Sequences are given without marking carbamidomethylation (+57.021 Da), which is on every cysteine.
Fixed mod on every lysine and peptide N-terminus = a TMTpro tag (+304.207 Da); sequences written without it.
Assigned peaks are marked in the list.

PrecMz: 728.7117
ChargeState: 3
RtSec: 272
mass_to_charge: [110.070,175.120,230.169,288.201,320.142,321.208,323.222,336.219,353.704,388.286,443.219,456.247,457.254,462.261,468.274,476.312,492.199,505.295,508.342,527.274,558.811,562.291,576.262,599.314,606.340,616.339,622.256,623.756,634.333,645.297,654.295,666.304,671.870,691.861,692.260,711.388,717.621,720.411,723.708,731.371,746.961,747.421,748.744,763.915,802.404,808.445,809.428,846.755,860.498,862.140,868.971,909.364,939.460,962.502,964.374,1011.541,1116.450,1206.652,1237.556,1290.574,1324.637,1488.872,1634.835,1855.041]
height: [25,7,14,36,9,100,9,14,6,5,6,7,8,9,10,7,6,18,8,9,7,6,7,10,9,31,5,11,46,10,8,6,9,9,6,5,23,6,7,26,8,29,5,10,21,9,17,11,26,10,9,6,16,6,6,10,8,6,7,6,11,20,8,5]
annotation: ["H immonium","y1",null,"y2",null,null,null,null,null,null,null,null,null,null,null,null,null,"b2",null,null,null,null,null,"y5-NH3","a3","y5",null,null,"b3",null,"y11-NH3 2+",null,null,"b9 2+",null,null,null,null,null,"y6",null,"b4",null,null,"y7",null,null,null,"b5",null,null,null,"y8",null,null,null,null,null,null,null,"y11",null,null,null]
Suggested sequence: AEELIQQEHADQAEIR
Conf.: near certain, 99%
Modifications: only the fixed ones; Elemental formula: C86[13C]7H151N25[15N]2O33; Mass error: -0.5 ppm; Bond coverage: 10 of 15; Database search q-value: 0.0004; Order taken from the database: A1-E2, Q6-E8, Q12-E14

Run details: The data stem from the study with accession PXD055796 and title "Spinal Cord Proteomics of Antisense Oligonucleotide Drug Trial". In terms of species, the sample is from Homo sapiens. Sample conditions: run type: fraction series; material: spinal cord tissue; extract: high-pH reversed-phase peptide fraction; fraction: 28. Digestion: trypsin. Note that the data were acquired on Orbitrap Astral with HCD fragmentation.